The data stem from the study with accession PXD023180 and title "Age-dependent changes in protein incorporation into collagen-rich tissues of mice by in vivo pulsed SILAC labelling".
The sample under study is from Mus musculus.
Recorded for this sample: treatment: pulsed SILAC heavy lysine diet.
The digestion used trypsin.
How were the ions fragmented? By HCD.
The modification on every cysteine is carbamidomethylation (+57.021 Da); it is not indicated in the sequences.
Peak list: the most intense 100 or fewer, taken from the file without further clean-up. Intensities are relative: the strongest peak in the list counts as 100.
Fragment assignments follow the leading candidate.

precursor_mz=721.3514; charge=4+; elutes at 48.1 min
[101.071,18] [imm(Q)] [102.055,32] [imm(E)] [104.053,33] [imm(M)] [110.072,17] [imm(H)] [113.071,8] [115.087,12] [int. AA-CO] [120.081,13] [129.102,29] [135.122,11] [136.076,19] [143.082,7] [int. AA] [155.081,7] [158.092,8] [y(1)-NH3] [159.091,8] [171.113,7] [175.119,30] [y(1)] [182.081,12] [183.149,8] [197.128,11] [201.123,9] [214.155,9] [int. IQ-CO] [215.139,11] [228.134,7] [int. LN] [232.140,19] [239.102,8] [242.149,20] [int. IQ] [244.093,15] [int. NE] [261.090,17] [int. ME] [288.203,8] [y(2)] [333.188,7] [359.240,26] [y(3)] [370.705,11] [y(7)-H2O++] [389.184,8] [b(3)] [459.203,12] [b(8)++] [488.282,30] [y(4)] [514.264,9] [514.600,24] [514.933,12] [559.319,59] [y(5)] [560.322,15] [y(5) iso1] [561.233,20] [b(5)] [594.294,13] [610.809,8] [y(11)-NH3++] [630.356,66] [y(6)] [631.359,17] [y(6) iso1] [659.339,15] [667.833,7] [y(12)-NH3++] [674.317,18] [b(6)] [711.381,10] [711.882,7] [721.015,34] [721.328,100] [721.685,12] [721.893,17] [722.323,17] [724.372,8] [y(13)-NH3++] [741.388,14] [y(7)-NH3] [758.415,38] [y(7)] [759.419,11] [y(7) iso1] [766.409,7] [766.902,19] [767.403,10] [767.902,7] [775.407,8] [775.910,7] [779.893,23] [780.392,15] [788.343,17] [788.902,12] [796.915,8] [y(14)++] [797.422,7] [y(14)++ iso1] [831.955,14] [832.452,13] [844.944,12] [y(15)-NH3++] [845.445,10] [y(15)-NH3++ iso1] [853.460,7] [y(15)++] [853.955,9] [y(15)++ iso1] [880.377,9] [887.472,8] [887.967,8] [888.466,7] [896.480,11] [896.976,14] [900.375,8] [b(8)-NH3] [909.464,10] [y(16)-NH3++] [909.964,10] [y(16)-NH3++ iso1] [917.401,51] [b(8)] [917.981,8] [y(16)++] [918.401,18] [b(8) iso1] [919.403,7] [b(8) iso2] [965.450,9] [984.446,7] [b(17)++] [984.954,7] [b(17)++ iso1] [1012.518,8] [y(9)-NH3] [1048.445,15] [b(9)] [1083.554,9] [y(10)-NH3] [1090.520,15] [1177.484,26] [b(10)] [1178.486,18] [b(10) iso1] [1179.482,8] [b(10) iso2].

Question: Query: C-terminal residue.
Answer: R, arginine.

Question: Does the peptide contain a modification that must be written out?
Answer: Yes (citrullination on R18).

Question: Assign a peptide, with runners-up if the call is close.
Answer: KMEGDLNEMEIQLNHANR[+0.9840]QAAEAIR
Chance of being right: 0.90
Alternative assignments: none

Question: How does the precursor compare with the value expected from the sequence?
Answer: Compared with the calculated m/z (721.3525), the error amounts to -1.6 ppm.

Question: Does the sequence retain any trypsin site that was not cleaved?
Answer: missed=1; after K1.